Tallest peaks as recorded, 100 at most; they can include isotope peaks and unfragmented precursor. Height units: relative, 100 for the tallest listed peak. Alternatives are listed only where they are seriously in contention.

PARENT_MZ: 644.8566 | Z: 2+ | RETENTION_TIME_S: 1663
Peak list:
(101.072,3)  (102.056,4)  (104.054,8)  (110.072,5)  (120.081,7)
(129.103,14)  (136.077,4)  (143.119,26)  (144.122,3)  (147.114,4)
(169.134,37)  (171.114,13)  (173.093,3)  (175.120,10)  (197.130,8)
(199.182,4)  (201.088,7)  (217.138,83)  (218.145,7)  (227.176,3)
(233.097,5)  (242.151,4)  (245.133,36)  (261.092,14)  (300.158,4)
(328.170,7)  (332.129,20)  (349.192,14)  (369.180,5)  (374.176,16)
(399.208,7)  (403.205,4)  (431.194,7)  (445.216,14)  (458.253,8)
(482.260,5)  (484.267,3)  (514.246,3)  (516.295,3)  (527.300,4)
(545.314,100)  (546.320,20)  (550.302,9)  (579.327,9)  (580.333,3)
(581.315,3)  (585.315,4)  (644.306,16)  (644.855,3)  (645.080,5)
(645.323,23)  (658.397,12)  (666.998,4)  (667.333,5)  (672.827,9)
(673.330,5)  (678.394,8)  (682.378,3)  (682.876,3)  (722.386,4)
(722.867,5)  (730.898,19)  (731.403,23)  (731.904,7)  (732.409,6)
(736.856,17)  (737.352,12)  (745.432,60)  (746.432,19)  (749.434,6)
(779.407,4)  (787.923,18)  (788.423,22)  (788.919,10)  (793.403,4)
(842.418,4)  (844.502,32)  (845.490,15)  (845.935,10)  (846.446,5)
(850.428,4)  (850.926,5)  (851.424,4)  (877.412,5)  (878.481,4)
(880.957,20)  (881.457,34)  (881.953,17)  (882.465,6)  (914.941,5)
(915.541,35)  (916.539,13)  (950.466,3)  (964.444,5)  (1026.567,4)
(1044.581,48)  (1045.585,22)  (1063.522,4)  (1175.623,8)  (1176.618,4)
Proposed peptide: IMEAVSIPVMAK
Match probability: 0.99
Elemental formula: C57H101N13O16S2
Monoisotopic mass: 1287.6931 Da
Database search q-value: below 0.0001
From protein: Pyridoxal 5'-phosphate synthase subunit PdxS (pdxS, A0A8S0XAI0)
Species: Acididesulfobacillus acetoxydans
Precursor neutral mass: 1287.699 Da
Stretches of unproven order: P8-V9, M10-A11
Peak labels:
ion	m/z
y5	545.314
a2	217.138
y7	745.432
y10	1044.581
internal PV-CO	169.134
b2	245.133
y9	915.541
y8	844.502
internal AV-CO	143.119
y10 iso1	1045.585
internal MEA	332.129
y5 iso1	546.320
y7 iso1	746.432
b3	374.176
b4	445.216
y1-H2O	129.103
y3	349.192
internal ME	261.092
internal AV	171.114
y9 iso1	916.539
y6	658.397
y11	1175.623
immonium M	104.054
internal PV	197.130
internal PVMA	399.208
internal EA	201.088
internal PVM	328.170
internal ME-CO	233.097
y11 iso1	1176.618
immonium E	102.056
internal EAV	300.158
y10-H2O	1026.567
y1	147.114
p(2+)	644.855
internal AV-CO iso1	144.122
internal EA-CO	173.093
Probably co-isolated: PIRPDERDYMAQINEAKEFVR, 4+, precursor 645.08. Ions: y1 175.120, y4 550.302, b5 579.327, y5 678.394, y6 749.434, y7 878.481

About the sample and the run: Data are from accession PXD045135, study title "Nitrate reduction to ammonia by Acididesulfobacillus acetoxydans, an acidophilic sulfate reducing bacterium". Sample source (organism): Acididesulfobacillus acetoxydans. The sample: strain: DSM 29876; material: cells; medium: anoxic basal medium with glycerol and yeast extract; time: mid-exponential phase; treatment: nitrate as electron acceptor (20 mM nitrate). The digest was prepared with trypsin. How were the spectra acquired? On Orbitrap Exploris 480, using HCD.